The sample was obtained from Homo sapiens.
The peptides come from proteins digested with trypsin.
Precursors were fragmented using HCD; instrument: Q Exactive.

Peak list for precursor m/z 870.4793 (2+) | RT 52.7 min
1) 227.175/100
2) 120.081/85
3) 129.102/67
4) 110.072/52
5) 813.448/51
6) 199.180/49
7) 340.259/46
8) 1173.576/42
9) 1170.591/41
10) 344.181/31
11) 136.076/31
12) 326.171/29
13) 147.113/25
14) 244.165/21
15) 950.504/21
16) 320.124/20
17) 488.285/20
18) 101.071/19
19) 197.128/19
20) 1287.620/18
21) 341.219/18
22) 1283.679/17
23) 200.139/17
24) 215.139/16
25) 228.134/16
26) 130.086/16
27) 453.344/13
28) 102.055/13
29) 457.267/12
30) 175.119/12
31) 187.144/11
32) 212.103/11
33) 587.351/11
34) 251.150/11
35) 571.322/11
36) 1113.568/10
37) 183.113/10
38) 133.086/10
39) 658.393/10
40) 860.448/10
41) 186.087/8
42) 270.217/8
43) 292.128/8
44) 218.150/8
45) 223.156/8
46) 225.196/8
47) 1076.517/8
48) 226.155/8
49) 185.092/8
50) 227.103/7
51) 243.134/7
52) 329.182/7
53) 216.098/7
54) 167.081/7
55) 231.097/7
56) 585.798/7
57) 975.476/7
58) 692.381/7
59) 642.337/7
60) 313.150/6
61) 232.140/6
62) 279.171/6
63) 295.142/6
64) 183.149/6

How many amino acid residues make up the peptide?
15 residues long.

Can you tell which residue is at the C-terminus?
Arginine, R.

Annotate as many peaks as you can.
102.055 [E immonium], 110.072 [H immonium], 136.076 [Y immonium], 175.119 [y(1)], 187.144 [a(2)], 197.128 [b(2)-18], 215.139 [b(2)], 232.140 [y(2)], 326.171 [b(3)-18], 344.181 [b(3)], 457.267 [b(4)], 585.798 [y(10)^2], 587.351 [y(5)], 642.337 [y(11)^2], 813.448 [y(7)], 950.504 [y(8)], 1113.568 [y(9)], 1170.591 [y(10)], 1283.679 [y(11)]

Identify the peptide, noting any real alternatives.
ITELIGYHPEELLGR
Estimated confidence: 90%

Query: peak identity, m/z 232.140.
m/z 232.140 is y(2): the last 2 residues (GR), charge 1+.

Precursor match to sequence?
We calculate m/z 870.4700, so the error is +10.7 ppm.

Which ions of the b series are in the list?
b2, b3 and b4.